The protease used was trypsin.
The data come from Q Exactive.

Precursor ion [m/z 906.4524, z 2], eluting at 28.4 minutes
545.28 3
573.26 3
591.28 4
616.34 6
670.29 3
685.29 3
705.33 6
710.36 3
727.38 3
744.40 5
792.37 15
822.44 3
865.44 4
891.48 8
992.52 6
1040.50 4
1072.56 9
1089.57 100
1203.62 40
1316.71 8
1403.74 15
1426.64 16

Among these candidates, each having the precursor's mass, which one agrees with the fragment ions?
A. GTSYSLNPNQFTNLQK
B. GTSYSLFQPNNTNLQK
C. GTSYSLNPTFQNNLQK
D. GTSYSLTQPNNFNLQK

GTSYSLNPTFQNNLQK (C).

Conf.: firm, 99%
Identified fragments: [(616.34, "y5"), (744.40, "y6"), (891.48, "y7"), (992.52, "y8"), (1089.57, "y9"), (545.28, "y9^2"), (1203.62, "y10"), (1316.71, "y11"), (1403.74, "y12"), (727.38, "y6-17"), (1072.56, "y9-17"), (591.28, "b6-18"), (705.33, "b7-18")]